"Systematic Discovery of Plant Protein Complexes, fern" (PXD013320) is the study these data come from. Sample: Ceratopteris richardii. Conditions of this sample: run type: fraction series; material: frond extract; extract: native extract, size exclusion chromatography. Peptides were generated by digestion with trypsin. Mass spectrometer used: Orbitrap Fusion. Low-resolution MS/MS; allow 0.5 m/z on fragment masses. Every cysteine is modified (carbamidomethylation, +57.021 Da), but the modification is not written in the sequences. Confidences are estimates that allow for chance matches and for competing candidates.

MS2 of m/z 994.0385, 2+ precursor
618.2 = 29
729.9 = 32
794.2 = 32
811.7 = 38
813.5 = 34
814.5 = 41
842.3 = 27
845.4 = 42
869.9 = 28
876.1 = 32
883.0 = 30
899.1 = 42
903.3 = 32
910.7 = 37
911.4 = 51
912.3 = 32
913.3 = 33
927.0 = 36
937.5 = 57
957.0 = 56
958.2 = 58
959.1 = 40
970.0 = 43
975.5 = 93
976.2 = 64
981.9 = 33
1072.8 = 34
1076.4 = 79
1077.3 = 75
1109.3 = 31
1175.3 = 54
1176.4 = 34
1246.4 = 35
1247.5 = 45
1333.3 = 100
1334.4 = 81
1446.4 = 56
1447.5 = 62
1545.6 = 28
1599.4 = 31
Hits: {"KVDVVISAVSGSNIDDQLK": "99%"}
Calculated mass: 1986.0633 Da | Mass error: -0.4 ppm | Bonds covered: 8 of 18 | Species: Ceratopteris richardii | Observed mass: 1986.062 Da
Fragment assignments:
y5	618.2
y7	845.4
b9	911.4
b9 isotope	912.3
y10	1076.4
y11	1175.3
y11 isotope	1176.4
y12	1246.4
y13	1333.3
y13 isotope	1334.4
y14	1446.4
y14 isotope	1447.5
y15	1545.6